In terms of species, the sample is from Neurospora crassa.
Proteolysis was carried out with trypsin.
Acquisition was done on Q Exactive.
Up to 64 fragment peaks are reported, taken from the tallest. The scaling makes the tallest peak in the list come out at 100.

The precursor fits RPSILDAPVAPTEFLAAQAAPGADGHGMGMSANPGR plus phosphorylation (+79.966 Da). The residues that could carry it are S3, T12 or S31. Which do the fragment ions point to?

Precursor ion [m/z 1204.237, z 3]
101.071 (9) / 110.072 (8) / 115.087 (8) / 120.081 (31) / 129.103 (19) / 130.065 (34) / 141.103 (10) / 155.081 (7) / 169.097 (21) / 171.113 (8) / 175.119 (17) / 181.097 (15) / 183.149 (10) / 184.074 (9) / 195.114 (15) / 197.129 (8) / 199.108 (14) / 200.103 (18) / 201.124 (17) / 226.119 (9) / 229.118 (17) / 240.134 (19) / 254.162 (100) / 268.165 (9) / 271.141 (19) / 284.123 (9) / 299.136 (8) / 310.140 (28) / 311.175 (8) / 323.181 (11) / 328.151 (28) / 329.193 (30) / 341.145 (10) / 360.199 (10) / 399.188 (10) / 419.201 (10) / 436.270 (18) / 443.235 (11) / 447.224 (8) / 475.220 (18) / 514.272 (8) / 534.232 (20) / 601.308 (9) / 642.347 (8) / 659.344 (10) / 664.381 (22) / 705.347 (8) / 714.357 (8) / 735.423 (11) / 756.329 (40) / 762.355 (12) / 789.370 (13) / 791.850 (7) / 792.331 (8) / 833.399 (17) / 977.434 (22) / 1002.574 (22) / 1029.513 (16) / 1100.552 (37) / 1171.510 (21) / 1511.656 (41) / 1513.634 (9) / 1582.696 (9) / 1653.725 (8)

Answer: S3 (RPS(ph)ILDAPVAPTEFLAAQAAPGADGHGMGMSANPGR). There is a fit between b7 at 833.399, b9 at 1029.513 and b10 at 1100.552 and S3, and none between b7 at 833.399, b9 at 1029.513 and b10 at 1100.552 and T12. With the modification on S3 there is a fit to y16^2+ at 756.329, b10 at 1100.552 and y16 at 1511.656; with it on S31 there is not.

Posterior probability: 0.99
Peak labels: Q immonium = 101.071, H immonium = 110.072, F immonium = 120.081, int AP-CO = 141.103, int PG = 155.081, int AP = 169.097, int VA = 171.113, y1 = 175.119, int PT-H2O = 181.097, int PV = 197.129, int PT = 199.108, int AQ = 200.103, int LD-CO = 201.124, int APG = 226.119, int LD = 229.118, int AAP = 240.134, b2 = 254.162, int APV = 268.165, int AAQ = 271.141, int DAP = 284.123, int PTE-H2O = 310.140, b3-H3PO4 = 323.181, int PTE = 328.151, y3 = 329.193, int PGAD = 341.145, int APTE = 399.188, b4-H3PO4 = 436.270, y4 = 443.235, int PTEF = 475.220, y5 = 514.272, y6 = 601.308, int PTEFLA = 659.344, b6-H3PO4 = 664.381, b13-H2O^2+ = 705.347, b13^2+ = 714.357, b7-H3PO4 = 735.423, y16^2+ = 756.329, b6 = 762.355, y8 = 789.370, y17^2+ = 791.850, b7 = 833.399, y10 = 977.434, b10-H3PO4 = 1002.574, b9 = 1029.513, b10 = 1100.552, y12 = 1171.510, y16 = 1511.656, y17 = 1582.696, y18 = 1653.725